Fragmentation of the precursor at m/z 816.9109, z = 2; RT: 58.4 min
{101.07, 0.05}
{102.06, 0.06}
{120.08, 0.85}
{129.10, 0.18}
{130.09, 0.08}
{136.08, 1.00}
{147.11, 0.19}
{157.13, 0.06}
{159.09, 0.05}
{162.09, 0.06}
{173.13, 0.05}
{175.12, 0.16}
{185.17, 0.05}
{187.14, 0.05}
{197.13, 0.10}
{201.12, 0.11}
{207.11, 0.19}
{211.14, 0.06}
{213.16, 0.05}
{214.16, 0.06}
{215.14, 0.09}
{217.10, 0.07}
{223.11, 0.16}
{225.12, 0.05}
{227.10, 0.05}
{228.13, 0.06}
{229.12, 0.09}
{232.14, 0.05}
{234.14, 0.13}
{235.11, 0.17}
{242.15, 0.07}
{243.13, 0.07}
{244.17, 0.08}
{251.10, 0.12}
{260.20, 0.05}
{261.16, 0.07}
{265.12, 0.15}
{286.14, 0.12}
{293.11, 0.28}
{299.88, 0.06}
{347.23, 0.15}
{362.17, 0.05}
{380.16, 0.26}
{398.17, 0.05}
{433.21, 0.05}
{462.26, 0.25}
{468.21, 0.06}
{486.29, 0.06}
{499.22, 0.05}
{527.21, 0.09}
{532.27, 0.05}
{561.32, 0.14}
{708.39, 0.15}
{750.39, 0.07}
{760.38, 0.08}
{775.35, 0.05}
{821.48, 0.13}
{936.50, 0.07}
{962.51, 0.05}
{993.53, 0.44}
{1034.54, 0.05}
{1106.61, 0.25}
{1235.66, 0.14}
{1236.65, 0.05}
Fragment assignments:
immonium E	102.06
immonium F	120.08
y1-H2O	129.10
y1-NH3	130.09
immonium Y	136.08
y1	147.11
int LS-CO	173.13
int LS	201.12
a2	207.11
int EL-CO	215.14
b2-H2O	217.10
int SY-CO	223.11
int EL-H2O	225.12
int DL	229.12
y2	234.14
b2	235.11
int EL	243.13
int SY	251.10
int LF	261.16
int YE-CO	265.12
int LGD	286.14
int YE	293.11
y3	347.23
int FVD	362.17
b3-H2O	380.16
b3	398.17
int GDLF	433.21
y4	462.26
a4	499.22
b4	527.21
y5	561.32
y6	708.39
y7	821.48
y8	936.50
y9	993.53
y10	1106.61
y11	1235.66
Leading candidate: FSYELGDLFVDLSK
Probability correct: 99%
Other possibilities: nothing close
Mods: none
Molecular formula: C77H113N15O24
Matched intensity: 79%
Backbone bonds with an ion: 12 of 13
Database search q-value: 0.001
Order taken from the database: F1-S2

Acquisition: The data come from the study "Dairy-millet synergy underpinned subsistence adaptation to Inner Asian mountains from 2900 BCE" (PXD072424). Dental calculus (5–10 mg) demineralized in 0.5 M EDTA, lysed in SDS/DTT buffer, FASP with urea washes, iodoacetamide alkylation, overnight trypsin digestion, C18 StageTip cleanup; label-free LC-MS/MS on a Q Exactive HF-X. Sample details: organism: Homo sapiens; material: dental calculus; extract: EDTA demineralization, FASP tryptic digest. Digestion: trypsin.